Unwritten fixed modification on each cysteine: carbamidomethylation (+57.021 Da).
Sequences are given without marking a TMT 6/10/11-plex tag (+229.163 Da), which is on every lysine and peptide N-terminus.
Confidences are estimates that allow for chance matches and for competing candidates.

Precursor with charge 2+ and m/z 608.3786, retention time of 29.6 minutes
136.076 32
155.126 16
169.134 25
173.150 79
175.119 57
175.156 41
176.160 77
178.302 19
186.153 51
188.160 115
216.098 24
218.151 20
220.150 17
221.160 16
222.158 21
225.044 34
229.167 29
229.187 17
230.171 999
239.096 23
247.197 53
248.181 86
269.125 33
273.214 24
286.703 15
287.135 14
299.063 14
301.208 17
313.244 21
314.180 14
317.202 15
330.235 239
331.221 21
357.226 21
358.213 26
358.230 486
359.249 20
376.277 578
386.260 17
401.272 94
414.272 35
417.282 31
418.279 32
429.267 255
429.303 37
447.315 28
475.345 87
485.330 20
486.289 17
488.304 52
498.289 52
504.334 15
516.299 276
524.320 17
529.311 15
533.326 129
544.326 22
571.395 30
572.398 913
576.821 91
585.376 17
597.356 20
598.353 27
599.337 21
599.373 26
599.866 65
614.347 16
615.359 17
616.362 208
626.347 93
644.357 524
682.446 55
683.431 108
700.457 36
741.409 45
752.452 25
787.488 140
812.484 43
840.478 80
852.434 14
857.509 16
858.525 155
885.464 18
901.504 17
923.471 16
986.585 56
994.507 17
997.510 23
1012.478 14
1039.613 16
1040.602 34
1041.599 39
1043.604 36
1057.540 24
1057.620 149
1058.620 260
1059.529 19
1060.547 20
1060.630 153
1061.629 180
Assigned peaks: 376.28 -> y1+ +K, 475.35 -> y2+ +V, 572.40 -> y3+ +P, 700.46 -> y4+ +Q, 787.49 -> y5+ +S, 858.53 -> y6+ +A, 358.23 -> b1+ +Q, 429.27 -> b2+ +A, 516.30 -> b3+ +S, 644.36 -> b4+ +Q, 741.41 -> b5+ +P, 840.48 -> b6+ +V, 359.25 -> y1-NH3+, 682.45 -> y4-H2O+, 683.43 -> y4-NH3+, 498.29 -> b3-H2O+, 626.35 -> b4-H2O+, 330.24 -> a1+, 401.27 -> a2+, 488.30 -> a3+, 616.36 -> a4+, 812.48 -> a6+, 599.37 -> p-H2O++, 599.87 -> p-NH3++, 216.10 -> int(SQ), 269.13 -> int(ASQ-H2O), 287.14 -> int(ASQ), 230.17 -> tag ion
Assignment: QASQPVK (99%)
Modified residues: only the fixed ones; Bonds covered: 6 of 6; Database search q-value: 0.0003; Protein: WD repeat-containing protein 41 (Wdr41, Q3UDP0); Location: 378-384; Residues the ladder does not order: none

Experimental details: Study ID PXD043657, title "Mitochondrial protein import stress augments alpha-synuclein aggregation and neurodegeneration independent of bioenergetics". Source organism: Mus musculus. Triton X-100 insoluble spinal cord fraction, EasyPep trypsin/Lys-C digestion, TMT labelling, pooled, high-pH reversed-phase fractionation into 8 fractions, 135 min nanoLC gradient, Orbitrap Fusion Lumos, MS2 at 50k resolution. Conditions of this sample: material: spinal cord, Triton X-100 insoluble fraction; extract: 0.5% Triton X-100 insoluble fraction. Proteolysis: trypsin. Measurements were performed with Orbitrap Fusion Lumos as the instrument.